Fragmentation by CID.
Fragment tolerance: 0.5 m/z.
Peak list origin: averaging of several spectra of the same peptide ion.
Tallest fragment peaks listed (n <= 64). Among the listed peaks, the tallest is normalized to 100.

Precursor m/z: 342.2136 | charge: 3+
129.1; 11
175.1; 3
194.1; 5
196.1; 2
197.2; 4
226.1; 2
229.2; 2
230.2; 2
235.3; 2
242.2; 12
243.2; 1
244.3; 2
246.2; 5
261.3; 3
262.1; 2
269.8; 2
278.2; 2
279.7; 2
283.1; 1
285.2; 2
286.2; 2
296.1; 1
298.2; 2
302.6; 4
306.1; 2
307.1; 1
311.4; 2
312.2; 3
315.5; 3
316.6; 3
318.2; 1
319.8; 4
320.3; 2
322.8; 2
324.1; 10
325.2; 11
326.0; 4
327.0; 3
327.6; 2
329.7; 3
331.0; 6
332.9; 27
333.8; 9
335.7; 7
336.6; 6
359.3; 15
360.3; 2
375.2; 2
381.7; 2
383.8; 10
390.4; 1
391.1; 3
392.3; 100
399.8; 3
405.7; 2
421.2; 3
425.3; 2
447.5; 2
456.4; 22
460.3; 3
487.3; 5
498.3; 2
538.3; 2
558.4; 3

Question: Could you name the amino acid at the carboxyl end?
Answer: Arginine, symbol R.

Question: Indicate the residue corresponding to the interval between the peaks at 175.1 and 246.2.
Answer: The observed gap, 71.1, agrees with the residue mass of alanine (A), 71.0.

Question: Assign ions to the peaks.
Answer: y1 at 175.1 | y2 at 246.2 | y3 at 359.3 | y4 at 487.3 | y5 at 558.4 | y7^2+ at 392.3 | y8^2+ at 456.4 | b2 at 242.2 | y3 M+1 at 360.3

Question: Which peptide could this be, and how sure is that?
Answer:
1. LKPQAQLAR, 99%

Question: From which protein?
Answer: Staphylococcal nuclease domain-containing protein 1 (snd1, Q9Y7U7), residues 755 to 763.